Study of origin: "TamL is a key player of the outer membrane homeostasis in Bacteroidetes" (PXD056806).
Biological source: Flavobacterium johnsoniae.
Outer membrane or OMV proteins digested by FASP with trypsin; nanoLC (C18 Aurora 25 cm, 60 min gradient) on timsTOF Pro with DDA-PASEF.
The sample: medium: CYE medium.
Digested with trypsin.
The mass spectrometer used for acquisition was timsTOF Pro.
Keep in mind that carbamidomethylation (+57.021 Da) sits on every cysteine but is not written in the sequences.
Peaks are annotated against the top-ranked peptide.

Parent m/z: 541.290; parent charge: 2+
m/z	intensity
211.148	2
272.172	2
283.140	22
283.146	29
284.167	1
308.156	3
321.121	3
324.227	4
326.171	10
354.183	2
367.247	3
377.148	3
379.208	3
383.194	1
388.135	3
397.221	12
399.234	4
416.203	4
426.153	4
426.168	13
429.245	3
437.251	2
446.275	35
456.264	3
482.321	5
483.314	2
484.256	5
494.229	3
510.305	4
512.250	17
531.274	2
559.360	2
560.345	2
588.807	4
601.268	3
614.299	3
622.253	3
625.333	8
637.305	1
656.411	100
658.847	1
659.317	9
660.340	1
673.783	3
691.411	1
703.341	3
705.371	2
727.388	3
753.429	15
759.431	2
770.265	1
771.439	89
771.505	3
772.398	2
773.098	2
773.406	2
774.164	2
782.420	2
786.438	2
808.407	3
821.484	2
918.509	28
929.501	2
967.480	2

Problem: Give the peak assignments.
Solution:
283.15,a2
326.17,DPI internal
397.22,PIW internal
426.17,b3
429.25,y3-NH3
446.28,y3
510.31,PIWL internal
512.25,DPIW internal
559.36,y4
656.41,y5
753.43,y6-H2O
771.44,y6
918.51,y7

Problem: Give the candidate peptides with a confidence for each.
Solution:
1. YFDPIWLK, 99%

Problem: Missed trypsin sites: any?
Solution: The peptide contains none.